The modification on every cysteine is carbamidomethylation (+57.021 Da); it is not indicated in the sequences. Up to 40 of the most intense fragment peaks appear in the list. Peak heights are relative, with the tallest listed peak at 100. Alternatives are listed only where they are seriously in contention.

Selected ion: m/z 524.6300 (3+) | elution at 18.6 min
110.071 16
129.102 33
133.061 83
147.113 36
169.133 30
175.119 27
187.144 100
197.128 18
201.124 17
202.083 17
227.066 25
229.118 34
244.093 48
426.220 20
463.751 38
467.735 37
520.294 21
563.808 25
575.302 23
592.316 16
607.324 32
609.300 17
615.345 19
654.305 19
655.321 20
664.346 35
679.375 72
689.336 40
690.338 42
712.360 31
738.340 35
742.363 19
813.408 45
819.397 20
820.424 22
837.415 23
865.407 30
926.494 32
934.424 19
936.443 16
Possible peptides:
1. TLGAAATTGSKPILDR - 60%
Matched peaks: 175.119 is y1; 615.345 is y12²⁺; 679.375 is y14²⁺; 197.128 is b2-H2O; 813.408 is b10-H2O; 187.144 is a2

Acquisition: The sample originates from Scophthalmus maximus. Sample conditions: material: liver lipid droplets; time: 48 hours post-injection; treatment: PBS injection (control). Proteins were proteolysed with trypsin. Mass spectrometer: Q Exactive HF. Fragmentation method: HCD.